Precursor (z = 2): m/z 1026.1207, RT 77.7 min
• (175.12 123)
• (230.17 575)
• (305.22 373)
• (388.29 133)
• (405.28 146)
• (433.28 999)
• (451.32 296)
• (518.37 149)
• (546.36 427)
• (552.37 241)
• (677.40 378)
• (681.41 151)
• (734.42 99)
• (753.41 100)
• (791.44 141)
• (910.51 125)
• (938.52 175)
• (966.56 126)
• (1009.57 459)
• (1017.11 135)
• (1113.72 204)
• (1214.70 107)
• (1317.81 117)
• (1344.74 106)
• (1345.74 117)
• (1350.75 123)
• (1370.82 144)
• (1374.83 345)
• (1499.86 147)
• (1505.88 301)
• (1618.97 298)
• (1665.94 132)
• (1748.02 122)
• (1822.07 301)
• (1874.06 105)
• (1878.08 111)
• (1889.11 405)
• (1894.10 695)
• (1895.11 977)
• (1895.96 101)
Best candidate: (tmtpro)-QIMGGFK(tmtpro)ETK(tmtpro)
Estimated confidence: 99%
Could also be: none close
Modified residues: a TMTpro tag on the N-terminus, a TMTpro tag on K7 and a TMTpro tag on K10; Share of listed intensity explained: 52%; From protein: Protein kinase C and casein kinase substrate in neurons protein 1 (Pacsin1, Q61644); Measured neutral mass: 2050.227 Da
Marked peaks: 305.22 whole tag; 405.28 a1; 433.28 b1; 451.32 y1; 518.37 a2; 546.36 b2; 552.37 y2; 677.40 b3; 681.41 y3; 734.42 b4; 791.44 b5; 910.51 a6; 938.52 b6; 1017.11 parent-H2O++; 1113.72 y4; 1317.81 y6; 1370.82 b7; 1374.83 y7; 1499.86 b8; 1505.88 y8; 1618.97 y9

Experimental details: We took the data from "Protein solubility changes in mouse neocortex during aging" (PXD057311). The sample analysed here came from Mus musculus. Recorded for this sample: run type: fraction series; material: neocortex; fraction: basic pH fraction 30. Digested with trypsin. Data were collected with HCD fragmentation on Orbitrap Exploris 480.